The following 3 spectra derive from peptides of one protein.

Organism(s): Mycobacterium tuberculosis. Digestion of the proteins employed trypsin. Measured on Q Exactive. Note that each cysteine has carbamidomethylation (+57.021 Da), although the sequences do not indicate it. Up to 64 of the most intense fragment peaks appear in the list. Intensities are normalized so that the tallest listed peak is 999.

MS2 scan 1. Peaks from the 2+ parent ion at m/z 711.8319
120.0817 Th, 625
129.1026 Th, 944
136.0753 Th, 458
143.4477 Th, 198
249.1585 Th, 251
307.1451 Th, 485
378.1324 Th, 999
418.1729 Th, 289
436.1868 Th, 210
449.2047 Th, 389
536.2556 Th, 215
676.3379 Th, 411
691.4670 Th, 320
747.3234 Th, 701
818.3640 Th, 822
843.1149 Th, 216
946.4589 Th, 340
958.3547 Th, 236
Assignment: FDDVKAPVDECK (very high)
Explained peaks:
378.13 b3
129.10 y1-H2O
818.36 y7
747.32 y6
120.08 imm. F
307.15 y2
676.34 b6
946.46 y8
418.17 y3-H2O
436.19 y3

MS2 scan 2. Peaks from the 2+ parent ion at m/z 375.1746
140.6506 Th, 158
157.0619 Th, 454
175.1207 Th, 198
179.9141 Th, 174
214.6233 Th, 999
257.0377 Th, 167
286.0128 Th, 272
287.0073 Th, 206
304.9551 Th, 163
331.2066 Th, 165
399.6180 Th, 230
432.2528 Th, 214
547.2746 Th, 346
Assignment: SDDTVGR (very high)
Explained peaks:
547.27 y5
432.25 y4
175.12 y1
331.21 y3

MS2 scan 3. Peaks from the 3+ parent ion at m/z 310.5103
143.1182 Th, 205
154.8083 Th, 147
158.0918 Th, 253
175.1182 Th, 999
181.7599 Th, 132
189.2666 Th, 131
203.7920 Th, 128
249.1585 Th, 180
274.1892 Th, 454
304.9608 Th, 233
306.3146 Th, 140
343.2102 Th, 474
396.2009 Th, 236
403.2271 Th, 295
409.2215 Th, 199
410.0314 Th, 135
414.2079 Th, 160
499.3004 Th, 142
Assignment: ERAGLEVR (very high)
Explained peaks:
175.12 y1
274.19 y2
403.23 y3
158.09 y1-NH3
396.20 b4-H2O
414.21 b4

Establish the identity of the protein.
DNA-directed RNA polymerase subunit beta (rpoB, P9WGY9).

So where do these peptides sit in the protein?
FDDVKAPVDECK (112-123), ERAGLEVR (466-473), SDDTVGR (1093-1099).

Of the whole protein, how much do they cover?
Sequence coverage: 27/1178 residues, 2%.